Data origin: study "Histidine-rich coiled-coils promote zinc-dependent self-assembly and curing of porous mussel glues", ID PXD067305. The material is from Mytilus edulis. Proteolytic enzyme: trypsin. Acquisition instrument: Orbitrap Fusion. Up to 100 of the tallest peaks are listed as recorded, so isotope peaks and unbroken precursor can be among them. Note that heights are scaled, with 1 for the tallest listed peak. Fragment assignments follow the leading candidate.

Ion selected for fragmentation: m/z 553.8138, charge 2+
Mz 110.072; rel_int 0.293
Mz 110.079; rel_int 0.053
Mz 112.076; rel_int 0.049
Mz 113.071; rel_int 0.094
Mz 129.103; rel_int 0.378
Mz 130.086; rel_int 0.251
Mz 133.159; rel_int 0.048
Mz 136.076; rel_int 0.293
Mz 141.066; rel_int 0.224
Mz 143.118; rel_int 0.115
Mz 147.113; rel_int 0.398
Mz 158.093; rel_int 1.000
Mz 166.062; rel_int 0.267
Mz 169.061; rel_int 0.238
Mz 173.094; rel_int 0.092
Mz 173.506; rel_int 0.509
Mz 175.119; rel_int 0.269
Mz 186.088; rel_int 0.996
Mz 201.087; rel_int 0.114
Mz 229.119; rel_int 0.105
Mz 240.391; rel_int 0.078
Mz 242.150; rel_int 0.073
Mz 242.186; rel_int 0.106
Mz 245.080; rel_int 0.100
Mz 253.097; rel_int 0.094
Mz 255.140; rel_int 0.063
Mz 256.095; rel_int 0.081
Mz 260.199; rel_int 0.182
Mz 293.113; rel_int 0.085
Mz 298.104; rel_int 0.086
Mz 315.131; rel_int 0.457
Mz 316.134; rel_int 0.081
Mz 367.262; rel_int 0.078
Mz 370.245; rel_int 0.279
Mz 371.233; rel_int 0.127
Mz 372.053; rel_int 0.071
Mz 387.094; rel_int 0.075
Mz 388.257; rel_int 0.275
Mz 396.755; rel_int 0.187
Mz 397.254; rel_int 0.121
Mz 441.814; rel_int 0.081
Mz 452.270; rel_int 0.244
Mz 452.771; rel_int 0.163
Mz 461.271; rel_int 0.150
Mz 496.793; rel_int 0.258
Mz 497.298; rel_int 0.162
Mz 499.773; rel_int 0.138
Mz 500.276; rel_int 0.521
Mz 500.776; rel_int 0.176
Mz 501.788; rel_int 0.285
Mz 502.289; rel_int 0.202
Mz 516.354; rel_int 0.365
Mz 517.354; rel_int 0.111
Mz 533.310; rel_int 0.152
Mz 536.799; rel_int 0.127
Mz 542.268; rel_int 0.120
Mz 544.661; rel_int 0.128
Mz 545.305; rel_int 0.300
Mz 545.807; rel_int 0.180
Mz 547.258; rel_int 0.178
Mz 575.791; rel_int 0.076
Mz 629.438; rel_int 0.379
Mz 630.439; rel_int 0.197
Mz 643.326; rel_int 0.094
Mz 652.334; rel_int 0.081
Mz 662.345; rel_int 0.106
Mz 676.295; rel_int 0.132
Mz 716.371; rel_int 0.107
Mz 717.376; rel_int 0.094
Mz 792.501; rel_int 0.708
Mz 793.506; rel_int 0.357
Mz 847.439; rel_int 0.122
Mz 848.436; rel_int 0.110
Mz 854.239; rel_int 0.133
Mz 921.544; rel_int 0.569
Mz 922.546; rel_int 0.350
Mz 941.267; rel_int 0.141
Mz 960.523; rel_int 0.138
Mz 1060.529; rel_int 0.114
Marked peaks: y1 at 147.113, y2 at 260.199, y3 at 388.257, y4 at 516.354, y5 at 629.438, y6 at 792.501, y6(2+) at 396.755, y7 at 921.544, y7(2+) at 461.271, y8(2+) at 496.793, b2 at 186.088, b3 at 315.131, b7 at 847.439, b8 at 960.523, y1-H2O at 129.103, y1-NH3 at 130.086, y2-H2O at 242.186, y3-H2O at 370.245, y3-NH3 at 371.233, y7-H2O(2+) at 452.270, b2-NH3 at 169.061, b3-NH3 at 298.104, a2 at 158.093, parent-NH3(2+) at 545.305, int AE-CO at 173.094, int AE at 201.087, int QI at 242.150, int EY at 293.113, int YLKQ at 533.310, imm(Y) at 136.076, b3 isotope at 316.134, y6(2+) isotope at 397.254, y7-H2O(2+) isotope at 452.771, y8(2+) isotope at 497.298, y4 isotope at 517.354, parent-NH3(2+) isotope at 545.807, y5 isotope at 630.439, y6 isotope at 793.506, b7 isotope at 848.436, y7 isotope at 922.546
Matches:
- NAEYLKQIK - 99%
Mods: none
Formula: C50H83N13O15
Mass error: -0.1 ppm
Protein match: Paramyosin (MEDL_24660, A0A8S3RM96)
Position in protein: 563-571
Protein's organism: Mytilus edulis
Neutral mass: 1105.613 Da
Stretches of unproven order: none